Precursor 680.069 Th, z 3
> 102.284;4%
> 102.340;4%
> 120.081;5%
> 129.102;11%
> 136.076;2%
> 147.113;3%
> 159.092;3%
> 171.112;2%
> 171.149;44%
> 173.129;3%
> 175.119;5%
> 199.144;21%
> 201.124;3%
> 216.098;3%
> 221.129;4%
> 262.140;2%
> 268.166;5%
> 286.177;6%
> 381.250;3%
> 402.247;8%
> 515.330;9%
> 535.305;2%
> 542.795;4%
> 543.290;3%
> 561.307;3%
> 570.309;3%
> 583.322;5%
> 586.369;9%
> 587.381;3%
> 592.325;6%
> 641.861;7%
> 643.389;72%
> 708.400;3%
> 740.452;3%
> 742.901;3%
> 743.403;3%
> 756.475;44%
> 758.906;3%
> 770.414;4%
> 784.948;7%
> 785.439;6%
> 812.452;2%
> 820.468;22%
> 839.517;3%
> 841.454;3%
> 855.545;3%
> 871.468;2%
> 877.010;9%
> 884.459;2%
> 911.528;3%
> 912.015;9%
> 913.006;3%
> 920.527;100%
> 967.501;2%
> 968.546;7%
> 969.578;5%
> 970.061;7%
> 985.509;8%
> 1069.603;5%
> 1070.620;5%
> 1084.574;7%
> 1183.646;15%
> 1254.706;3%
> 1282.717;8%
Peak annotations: 175.119: y1 +R, 402.247: y3 +IN, 515.330: y4 +I, 586.369: y5 +A, 643.389: y6 +G, 756.475: y7 +L, 855.545: y8 +V, 969.578: y9 +N, 784.948: y14++, 820.468: y15++ +A, 877.010: y16++ +I, 920.527: y17++ +S, 970.061: y18++ +V, 199.144: b2 +VV, 286.177: b3 +S, 839.517: b8, 968.546: b9 +E, 1069.603: b10 +T, 535.305: b10++, 1183.646: b11 +N, 592.325: b11++, 1282.717: b12 +V, 641.861: b12++, 911.528: y17-H2O++, 912.015: y17-NH3++, 268.166: b3-H2O, 381.250: b4-H2O, 583.322: b11-H2O++, 171.149: a2, 171.112: int(LG), 173.129: int(SI-CO), 201.124: int(SI), 216.098: int(TN)
Peptide: VVSIANRVETNVLGAIINR
ID confidence: almost certain, 99%
Competing matches: none
Formula: C88H156N28O27; Bond coverage: 15 of 18; Protein: Walker type ATPase (MMP0593, Q6LZN1); Residues: 153-171; Precursor neutral mass: 2037.185 Da

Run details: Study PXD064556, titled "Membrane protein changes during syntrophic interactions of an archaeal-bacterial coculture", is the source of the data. Organisms in this study: Nitratidesulfovibrio vulgaris str. Hildenborough and Methanococcus maripaludis S2. Conditions of this sample: treatment: monoculture; material: whole cells; medium: CCMA medium, anaerobic, 37 °C; time: stationary phase. Protease for the digest: trypsin. The instrument was Orbitrap Exploris 480, and the fragmentation method was HCD.